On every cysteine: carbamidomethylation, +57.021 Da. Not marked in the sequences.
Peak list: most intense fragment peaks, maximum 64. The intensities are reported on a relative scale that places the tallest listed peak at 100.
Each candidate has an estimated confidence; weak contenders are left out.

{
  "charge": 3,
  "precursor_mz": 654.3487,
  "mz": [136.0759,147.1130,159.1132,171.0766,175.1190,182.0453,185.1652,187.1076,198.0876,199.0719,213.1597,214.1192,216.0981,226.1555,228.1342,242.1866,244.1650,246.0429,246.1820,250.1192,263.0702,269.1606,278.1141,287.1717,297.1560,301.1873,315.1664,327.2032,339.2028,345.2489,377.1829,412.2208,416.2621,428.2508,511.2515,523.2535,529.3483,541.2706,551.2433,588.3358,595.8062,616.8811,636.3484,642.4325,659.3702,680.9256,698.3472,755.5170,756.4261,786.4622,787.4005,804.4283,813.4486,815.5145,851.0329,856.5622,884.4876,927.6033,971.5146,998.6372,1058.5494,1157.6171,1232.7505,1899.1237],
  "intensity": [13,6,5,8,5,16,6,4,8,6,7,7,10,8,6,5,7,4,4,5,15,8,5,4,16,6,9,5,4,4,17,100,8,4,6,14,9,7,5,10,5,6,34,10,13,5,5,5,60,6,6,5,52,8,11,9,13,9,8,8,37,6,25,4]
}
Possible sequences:
1) GASVIVNYVSSAGPANEVVK | firm
PTMs: none
Elemental formula: C86H141N23O29
Precursor error: -1.2 ppm
Matched intensity: 42%
Bond coverage: 14 of 19
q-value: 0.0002
Protein match: Putative tetrahydroxynaphthalene reductase (teh, A7DWM4)
Stretches of unproven order: G1-S3, V6-Y8, N16-E17
Ion assignments: 756.4261: y7, 813.4486: y8, 1058.5494: y11, 377.1829: VNY internal, 297.1560: b4-18, 659.3702: y6, 136.0759: Y immonium, 884.4876: y9, 588.3358: y5, 216.0981: b3, 315.1664: b4, 198.0876: b3-18, 971.5146: y10, 511.2515: PANEV internal, 1157.6171: y12, 147.1130: y1, 787.4005: b8-17, 804.4283: b8, 327.2032: IVN internal, 287.1717: a4, 246.1820: y2, 428.2508: b5, 345.2489: y3

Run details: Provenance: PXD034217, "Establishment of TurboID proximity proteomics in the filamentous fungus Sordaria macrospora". Sample organism: Sordaria macrospora. Sample conditions: material: mycelium; medium: Sordaria Westergaard's medium with 50 nM biotin and 40 mg/L arginine; time: 4 days growth; treatment: biotin boost 10 µM, 30 min; extract: biotin affinity purification (Strep-Tactin). The digesting enzyme was trypsin. Analysis was carried out on Q Exactive HF. Note that fragments of known charge are reported as if singly charged.